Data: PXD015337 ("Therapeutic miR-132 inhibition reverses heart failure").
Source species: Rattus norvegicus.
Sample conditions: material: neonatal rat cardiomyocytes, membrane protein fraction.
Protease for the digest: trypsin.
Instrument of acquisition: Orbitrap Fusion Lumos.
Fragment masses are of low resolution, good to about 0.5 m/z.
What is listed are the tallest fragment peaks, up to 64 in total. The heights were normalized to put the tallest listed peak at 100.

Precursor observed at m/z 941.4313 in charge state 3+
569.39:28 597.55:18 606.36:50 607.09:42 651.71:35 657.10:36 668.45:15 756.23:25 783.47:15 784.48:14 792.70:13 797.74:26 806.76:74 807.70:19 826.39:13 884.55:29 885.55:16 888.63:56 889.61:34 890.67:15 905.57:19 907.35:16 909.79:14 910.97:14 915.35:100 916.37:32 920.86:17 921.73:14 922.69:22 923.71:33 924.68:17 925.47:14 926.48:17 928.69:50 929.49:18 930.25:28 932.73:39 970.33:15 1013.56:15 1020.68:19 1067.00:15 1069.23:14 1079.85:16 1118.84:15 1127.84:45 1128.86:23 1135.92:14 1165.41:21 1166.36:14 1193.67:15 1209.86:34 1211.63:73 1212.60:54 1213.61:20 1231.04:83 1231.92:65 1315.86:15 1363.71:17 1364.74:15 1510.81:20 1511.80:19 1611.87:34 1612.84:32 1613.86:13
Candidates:
  DWSFYILAHTEFTPTETDVYAC[+57.0215]R, fairly high, 90%
Molecular formula: C129H180N30O40S | Calculated monoisotopic mass: 2821.2694 Da | Backbone bonds with an ion: 8 of 22 | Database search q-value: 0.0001 | Organism: Rattus norvegicus
Fragment assignments: [(569.39, "y4"), (606.36, "y10++"), (657.10, "y11++"), (668.45, "y5"), (756.23, "b12++"), (783.47, "y6"), (797.74, "b13-H2O++"), (806.76, "b13++"), (884.55, "y7"), (885.55, "y7 13C"), (970.33, "b16++"), (1013.56, "y8"), (1020.68, "b17++"), (1069.23, "b18-H2O++"), (1118.84, "b19-H2O++"), (1127.84, "b19++"), (1193.67, "y10-H2O"), (1211.63, "y10"), (1212.60, "y10 13C"), (1315.86, "b22-H2O++"), (1363.71, "b11"), (1364.74, "b11 13C"), (1510.81, "b12"), (1511.80, "b12 13C"), (1611.87, "b13"), (1612.84, "b13 13C")]